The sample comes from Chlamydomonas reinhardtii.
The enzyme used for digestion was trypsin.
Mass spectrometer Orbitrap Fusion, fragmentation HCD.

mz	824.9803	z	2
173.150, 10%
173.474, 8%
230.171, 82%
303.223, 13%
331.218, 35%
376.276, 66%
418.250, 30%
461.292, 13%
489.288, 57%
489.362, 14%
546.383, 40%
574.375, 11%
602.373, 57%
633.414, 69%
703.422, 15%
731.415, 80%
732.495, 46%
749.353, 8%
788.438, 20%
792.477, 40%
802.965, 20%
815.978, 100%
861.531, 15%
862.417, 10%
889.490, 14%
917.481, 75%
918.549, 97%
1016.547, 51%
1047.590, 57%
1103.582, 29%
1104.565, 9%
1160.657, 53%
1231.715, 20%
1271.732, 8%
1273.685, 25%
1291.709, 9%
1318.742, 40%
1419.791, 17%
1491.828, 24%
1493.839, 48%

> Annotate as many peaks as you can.
230.171: intact tag
303.223: a1
331.218: b1
376.276: y1
418.250: b2
461.292: a3
489.288: b3
489.362: y2
546.383: y3
574.375: a4
602.373: b4
633.414: y4
703.422: a5
731.415: b5
788.438: b6
815.978: precursor-18^2
861.531: y6
889.490: a7
917.481: b7
918.549: y7
1016.547: b8
1047.590: y8
1103.582: b9
1231.715: y10
1273.685: b11
1318.742: y11

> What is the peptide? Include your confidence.
[+229.1629]-TSALEGEVSGLK[+229.1629] (firm)

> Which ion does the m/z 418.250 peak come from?
The annotation at m/z 418.250 is b2, which stands for the first 2 residues (TS), charge 1+.

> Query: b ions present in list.
b1, b2, b3, b4, b5, b6, b7, b8, b9 and b11.

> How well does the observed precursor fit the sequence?
Error in ppm: +0.7 (calculated m/z 824.9797).